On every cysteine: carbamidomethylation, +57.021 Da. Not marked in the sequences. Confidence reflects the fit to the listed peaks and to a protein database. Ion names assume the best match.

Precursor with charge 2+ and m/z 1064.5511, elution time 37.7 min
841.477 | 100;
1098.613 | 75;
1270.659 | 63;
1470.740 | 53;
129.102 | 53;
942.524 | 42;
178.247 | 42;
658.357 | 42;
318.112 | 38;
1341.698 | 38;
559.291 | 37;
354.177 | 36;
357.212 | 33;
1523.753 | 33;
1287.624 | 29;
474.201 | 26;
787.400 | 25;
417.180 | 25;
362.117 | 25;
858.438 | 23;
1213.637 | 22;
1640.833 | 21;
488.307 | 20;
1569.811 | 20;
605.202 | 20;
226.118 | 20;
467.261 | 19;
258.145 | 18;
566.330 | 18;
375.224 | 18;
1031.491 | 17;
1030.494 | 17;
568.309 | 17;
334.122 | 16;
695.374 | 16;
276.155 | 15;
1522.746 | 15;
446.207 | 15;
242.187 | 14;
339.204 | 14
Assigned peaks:
276.155 → y2
375.224 → y3
488.307 → y4
841.477 → y7
942.524 → y8
1098.613 → y10
1213.637 → y11
1270.659 → y12
1341.698 → y13
1470.740 → y14
1569.811 → y15
1640.833 → y16
242.187 → b2
357.212 → b3
559.291 → b5
658.357 → b6
787.400 → b7
858.438 → b8
1030.494 → b10
1287.624 → b13
129.102 → y1-H2O
258.145 → y2-H2O
339.204 → b3-H2O
226.118 → PQ internal
318.112 → DMA internal
354.177 → PQQ internal
417.180 → DMAV internal
446.207 → KDMA internal
467.261 → PQQL internal
566.330 → PQQLV internal
695.374 → PQQLVE internal
1031.491 → b10+i
First choice: LKDMAVEAGN(deam)GVTPQQLVEK
Estimated confidence: 99%
Modifications: deamidation on N10; Matched intensity: 84%; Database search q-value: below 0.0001; Neutral mass: 2127.088 Da

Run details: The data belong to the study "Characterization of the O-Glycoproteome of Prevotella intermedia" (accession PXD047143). The sample was taken from Prevotella intermedia ATCC 25611 = DSM 20706. Protease used: trypsin. MS/MS acquired on Orbitrap Fusion Lumos.